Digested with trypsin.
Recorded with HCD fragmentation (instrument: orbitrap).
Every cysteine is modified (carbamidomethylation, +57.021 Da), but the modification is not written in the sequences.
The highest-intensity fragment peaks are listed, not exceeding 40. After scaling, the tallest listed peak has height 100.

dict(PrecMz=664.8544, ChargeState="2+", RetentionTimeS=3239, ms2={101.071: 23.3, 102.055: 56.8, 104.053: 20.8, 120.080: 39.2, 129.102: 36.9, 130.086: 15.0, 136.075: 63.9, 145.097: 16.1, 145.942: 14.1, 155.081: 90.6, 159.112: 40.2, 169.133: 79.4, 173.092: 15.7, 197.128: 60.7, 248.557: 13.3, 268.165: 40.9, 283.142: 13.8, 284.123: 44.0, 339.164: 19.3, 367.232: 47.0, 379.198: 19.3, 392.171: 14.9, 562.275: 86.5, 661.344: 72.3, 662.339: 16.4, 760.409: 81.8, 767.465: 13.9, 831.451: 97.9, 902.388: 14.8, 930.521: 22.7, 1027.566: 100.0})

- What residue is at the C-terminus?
  R, arginine.

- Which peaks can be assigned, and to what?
  392.171 y(3) | 562.275 y(5) | 661.344 y(6) | 760.409 y(7) | 831.451 y(8) | 930.521 y(9) | 1027.566 y(10) | 173.092 b(2) | 155.081 b(2)-H2O | 284.123 b(3)-H2O | 145.097 a(2) | 169.133 internal PV-CO | 197.128 internal PV | 268.165 internal PVA | 367.232 internal PVAV | 102.055 imm. E

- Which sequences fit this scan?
    ATEPVAVVGIGCR 99%

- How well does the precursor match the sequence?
  Calc. m/z 664.8532, error +1.8 ppm.

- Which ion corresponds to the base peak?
  The ion y(10) gives the peak at m/z 1027.566; it corresponds to the last 10 residues (PVAVVGIGCR), charge 1+.

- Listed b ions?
  b2.